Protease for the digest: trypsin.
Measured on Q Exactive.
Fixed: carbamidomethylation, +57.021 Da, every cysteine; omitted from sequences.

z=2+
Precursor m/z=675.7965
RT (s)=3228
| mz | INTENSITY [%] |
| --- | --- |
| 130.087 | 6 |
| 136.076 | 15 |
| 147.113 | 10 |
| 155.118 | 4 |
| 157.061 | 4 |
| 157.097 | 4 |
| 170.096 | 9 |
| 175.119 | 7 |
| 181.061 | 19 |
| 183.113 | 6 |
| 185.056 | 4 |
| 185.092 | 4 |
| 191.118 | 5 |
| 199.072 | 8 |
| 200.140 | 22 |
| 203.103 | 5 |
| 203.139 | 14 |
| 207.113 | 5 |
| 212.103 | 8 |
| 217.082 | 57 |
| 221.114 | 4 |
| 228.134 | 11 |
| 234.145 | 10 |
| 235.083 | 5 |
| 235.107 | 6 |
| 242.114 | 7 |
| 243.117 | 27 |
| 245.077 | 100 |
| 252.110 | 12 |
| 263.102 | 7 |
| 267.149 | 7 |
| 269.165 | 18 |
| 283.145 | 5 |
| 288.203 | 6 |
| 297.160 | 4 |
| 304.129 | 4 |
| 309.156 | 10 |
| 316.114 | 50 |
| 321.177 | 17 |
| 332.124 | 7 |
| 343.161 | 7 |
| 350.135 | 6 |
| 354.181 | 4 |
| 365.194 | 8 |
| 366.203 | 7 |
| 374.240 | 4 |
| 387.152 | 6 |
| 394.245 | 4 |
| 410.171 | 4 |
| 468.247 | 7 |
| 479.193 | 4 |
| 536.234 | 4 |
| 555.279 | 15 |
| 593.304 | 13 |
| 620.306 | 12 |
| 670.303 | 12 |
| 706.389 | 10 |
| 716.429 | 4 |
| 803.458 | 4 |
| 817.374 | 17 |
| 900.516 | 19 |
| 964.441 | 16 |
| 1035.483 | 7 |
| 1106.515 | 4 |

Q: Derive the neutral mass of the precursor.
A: Multiplying (m/z − 1.00728) by 2 gives a neutral mass of 1349.578 Da.

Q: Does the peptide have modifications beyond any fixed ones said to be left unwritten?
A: Nope.

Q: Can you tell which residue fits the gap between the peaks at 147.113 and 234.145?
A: Observed 87.032, residue mass 87.032, matched to serine (S).

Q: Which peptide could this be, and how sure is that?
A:
1. DEAAFFDSFSSK | 0.99

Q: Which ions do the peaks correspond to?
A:
130.087	y1-NH3
147.113	y1
207.113	internal-SF-CO
217.082	a2
234.145	y2
235.107	internal-SF
245.077	b2
263.102	internal-FD
316.114	b3
321.177	y3
332.124	internal-FDS-H2O
350.135	internal-FDS
387.152	b4
410.171	internal-FFD
468.247	y4
555.279	y5
670.303	y6
817.374	y7
964.441	y8
1035.483	y9
1106.515	y10